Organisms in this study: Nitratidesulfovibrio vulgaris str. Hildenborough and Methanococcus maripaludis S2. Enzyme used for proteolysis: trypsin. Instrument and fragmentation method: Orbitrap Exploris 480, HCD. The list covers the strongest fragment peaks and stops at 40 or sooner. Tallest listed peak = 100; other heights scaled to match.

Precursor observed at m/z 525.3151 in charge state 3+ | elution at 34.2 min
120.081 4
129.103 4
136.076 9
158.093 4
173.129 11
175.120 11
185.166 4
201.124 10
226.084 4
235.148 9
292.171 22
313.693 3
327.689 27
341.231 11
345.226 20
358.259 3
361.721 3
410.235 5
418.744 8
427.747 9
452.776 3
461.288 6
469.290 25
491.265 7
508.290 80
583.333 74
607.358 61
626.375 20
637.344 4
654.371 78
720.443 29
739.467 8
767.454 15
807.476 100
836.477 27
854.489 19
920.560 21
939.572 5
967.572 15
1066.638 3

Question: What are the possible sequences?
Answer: RAIQNALSLVYGLR (near certain)

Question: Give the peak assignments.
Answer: y1 at 175.120, y3 at 345.226, y4 at 508.290, y5 at 607.358, y6 at 720.443, y7 at 807.476, y8 at 920.560, b3 at 341.231, b4 at 469.290, b4++ at 235.148, b5 at 583.333, b5++ at 292.171, b6 at 654.371, b6++ at 327.689, b7 at 767.454, b8 at 854.489, b8++ at 427.747, b9 at 967.572, b10 at 1066.638, y1-NH3 at 158.093, y4-NH3 at 491.265, b6-NH3 at 637.344, b8-H2O at 836.477, b8-H2O++ at 418.744, a6 at 626.375, a9 at 939.572, LS-CO internal at 173.129, LS internal at 201.124, Y immonium at 136.076

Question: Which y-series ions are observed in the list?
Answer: y1, y3, y4, y5, y6, y7 and y8.

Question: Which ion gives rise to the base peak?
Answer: At m/z 807.476: y7, corresponding to the last 7 residues (SLVYGLR), charge 1+.

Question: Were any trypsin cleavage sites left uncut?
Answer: 1 left uncut: after R1.